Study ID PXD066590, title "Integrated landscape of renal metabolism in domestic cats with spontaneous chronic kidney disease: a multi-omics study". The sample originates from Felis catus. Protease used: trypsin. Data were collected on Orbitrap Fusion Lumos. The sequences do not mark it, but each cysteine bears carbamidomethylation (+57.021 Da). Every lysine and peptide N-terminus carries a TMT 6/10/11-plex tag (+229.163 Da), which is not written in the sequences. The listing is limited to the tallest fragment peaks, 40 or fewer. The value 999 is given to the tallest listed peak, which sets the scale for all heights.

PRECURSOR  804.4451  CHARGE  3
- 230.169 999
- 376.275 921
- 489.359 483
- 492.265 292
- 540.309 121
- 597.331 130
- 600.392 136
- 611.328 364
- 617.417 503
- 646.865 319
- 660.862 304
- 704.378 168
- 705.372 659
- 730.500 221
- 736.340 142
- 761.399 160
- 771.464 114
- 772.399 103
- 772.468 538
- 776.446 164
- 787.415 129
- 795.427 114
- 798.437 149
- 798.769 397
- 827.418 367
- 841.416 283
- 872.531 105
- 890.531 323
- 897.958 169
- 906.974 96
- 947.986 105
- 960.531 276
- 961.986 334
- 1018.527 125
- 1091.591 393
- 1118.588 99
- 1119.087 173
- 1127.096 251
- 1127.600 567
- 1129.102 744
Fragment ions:
| m/z | ion |
|---|---|
| 376.275 | y1 +K |
| 489.359 | y2 +L |
| 617.417 | y3 +Q |
| 730.500 | y4 +I |
| 890.531 | y5 +C |
| 960.531 | y12 2+ |
| 492.265 | b2 +FD |
| 611.328 | b6 2+ |
| 660.862 | b7 2+ +V |
| 704.378 | b8 2+ +S |
| 761.399 | b9 2+ +N |
| 841.416 | b10 2+ +C |
| 897.958 | b11 2+ +I |
| 961.986 | b12 2+ +Q |
| 1018.527 | b13 2+ +L |
| 600.392 | y3-NH3 |
| 798.437 | precursor-H2O 3+ |
| 798.769 | precursor-NH3 3+ |
| 230.169 | whole tag |
Suggested sequence: FDEKENVSNCIQLK (0.99)
Formula: C97[13C]12H178N23[15N]3O32S; Theoretical neutral mass: 2410.3135 Da; Precursor mass error: -0.0 ppm; Bonds covered: 9 of 13; From protein: PUA domain-containing protein (MCTS1, A0ABI7VVG5); Protein positions: 6-19; Species: Felis catus; Neutral mass: 2410.313 Da